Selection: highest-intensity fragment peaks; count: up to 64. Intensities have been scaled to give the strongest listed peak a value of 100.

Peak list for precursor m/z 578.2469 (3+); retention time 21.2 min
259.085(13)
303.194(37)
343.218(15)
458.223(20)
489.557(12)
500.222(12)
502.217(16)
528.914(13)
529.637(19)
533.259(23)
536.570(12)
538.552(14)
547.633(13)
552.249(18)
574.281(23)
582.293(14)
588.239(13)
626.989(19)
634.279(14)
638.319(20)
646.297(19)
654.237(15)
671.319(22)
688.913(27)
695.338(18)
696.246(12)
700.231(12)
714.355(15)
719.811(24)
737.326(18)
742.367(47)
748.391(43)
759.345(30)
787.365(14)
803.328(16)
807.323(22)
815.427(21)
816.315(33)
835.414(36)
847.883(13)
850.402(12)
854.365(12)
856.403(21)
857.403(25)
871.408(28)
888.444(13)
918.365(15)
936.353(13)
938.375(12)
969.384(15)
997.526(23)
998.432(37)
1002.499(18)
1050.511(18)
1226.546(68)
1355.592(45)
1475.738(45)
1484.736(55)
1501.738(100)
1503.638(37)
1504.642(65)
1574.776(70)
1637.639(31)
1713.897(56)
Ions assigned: 533.259 -> y5, 748.391 -> y7 +SK, 835.414 -> y8 +S, 998.432 -> y9 +M(diox), 1226.546 -> y11 +DL, 1355.592 -> y12 +E, 807.323 -> y14-H2O++
Ranked matches:
1. TEM(ox)EDLM(diox)SSKDDVGK | 40%

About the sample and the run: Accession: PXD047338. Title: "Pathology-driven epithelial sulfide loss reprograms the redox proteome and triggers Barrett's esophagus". Sample source (organism): Homo sapiens. Sample details: material: esophageal biopsy. The proteins had been digested by trypsin. Spectrometer: timsTOF Pro 2.